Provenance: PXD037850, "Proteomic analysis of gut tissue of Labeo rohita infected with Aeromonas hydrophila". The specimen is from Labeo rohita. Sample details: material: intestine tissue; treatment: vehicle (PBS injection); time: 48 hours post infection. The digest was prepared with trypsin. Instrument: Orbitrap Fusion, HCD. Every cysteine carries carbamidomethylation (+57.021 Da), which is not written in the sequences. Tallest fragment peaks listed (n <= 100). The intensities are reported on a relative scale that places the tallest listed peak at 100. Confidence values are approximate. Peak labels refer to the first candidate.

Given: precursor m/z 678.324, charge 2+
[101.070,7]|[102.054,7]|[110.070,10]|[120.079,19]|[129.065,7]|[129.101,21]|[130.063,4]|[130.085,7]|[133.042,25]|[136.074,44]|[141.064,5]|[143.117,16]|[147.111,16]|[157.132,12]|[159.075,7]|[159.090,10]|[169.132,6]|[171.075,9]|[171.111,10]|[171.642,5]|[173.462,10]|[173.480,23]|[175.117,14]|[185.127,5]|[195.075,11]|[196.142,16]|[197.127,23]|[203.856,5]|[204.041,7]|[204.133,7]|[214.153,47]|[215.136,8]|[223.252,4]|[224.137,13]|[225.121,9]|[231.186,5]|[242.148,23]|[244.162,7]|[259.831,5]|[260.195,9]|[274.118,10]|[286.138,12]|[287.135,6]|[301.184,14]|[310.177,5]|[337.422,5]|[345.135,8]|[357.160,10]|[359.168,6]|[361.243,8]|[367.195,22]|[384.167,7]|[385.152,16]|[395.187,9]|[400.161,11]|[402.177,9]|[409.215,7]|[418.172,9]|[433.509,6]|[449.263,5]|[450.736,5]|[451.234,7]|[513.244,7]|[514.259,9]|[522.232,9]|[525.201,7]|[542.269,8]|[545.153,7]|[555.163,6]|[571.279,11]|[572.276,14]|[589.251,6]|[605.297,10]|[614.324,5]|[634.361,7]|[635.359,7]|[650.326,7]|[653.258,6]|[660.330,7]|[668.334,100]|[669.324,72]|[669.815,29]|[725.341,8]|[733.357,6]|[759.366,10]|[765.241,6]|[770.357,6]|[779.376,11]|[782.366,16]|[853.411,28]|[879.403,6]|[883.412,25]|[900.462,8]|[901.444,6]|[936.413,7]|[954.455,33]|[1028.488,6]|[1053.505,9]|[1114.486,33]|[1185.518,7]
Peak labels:
mz,ion
147.111,y1+
310.177,y2+
367.195,y3+
514.259,y4+
571.279,y5+
668.334,y6+
853.411,y8+
954.455,y9+
1114.486,y10+
242.148,b2+
402.177,b3+
129.101,y1-H2O+
130.085,y1-NH3+
224.137,b2-H2O+
225.121,b2-NH3+
384.167,b3-H2O+
385.152,b3-NH3+
101.070,a1+
214.153,a2+
141.064,TG-H2O internal
159.075,TG internal
274.118,LC internal
359.168,PGFG internal
522.232,PGFGY internal
120.079,immonium F
133.042,immonium C(cam)
136.074,immonium Y
Peptide call: QLCTGQPGFGYK, almost certain
Molecular formula: C60H90N16O18S; Explained intensity: 43%; Bond coverage: 9 of 11; Taxon: Labeo rohita; Precursor neutral mass: 1354.633 Da